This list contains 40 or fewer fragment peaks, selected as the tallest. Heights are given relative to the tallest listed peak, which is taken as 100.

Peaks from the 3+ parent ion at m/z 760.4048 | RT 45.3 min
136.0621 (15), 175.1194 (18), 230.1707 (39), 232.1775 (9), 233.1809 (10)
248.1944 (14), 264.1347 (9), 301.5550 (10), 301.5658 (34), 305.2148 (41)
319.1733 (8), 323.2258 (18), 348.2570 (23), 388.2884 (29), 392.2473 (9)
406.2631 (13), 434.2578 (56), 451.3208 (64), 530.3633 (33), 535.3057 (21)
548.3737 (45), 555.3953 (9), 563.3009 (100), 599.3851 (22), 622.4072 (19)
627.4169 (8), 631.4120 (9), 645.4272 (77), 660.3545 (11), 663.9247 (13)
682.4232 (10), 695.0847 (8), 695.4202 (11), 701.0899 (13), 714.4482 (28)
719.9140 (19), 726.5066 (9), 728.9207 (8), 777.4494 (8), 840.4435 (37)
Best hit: [+304.2071]-EEPPT[+79.9663]PK[+304.2071]S[+79.9663]PPK[+304.2071] (99%)
Mods: a TMTpro tag on the N-terminus, phosphorylation on T5, a TMTpro tag on K7, phosphorylation on S8 and a TMTpro tag on K11; Formula: C78[13C]21H164N16[15N]6O33P2; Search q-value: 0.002; From protein: Formin-like protein 1 (Fmnl1, Q9JL26); Taxon: Mus musculus; Observed mass: 2278.193 Da; Order not fixed by the main ion series: P4-S8
Fragment ions:
136.0621 (15) none, 175.1194 (18) none, 230.1707 (39) none, 232.1775 (9) none, 233.1809 (10) none
248.1944 (14) none, 264.1347 (9) none, 301.5550 (10) none, 301.5658 (34) none, 305.2148 (41) intact tag
319.1733 (8) none, 323.2258 (18) none, 348.2570 (23) none, 388.2884 (29) none, 392.2473 (9) none
406.2631 (13) a1, 434.2578 (56) b1, 451.3208 (64) y1, 530.3633 (33) y2-H2O, 535.3057 (21) a2
548.3737 (45) y2, 555.3953 (9) none, 563.3009 (100) b2, 599.3851 (22) none, 622.4072 (19) y6-H3PO4^2
627.4169 (8) y3-H2O, 631.4120 (9) none, 645.4272 (77) y3, 660.3545 (11) b3, 663.9247 (13) none
682.4232 (10) none, 695.0847 (8) none, 695.4202 (11) none, 701.0899 (13) none, 714.4482 (28) y4-H3PO4
719.9140 (19) none, 726.5066 (9) none, 728.9207 (8) none, 777.4494 (8) none, 840.4435 (37) b5-H3PO4

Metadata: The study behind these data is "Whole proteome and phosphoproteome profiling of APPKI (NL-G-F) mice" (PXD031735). Organism: Mus musculus. Recorded for this sample: material: brain. Proteins were digested with trypsin. Setup: Q Exactive HF, HCD.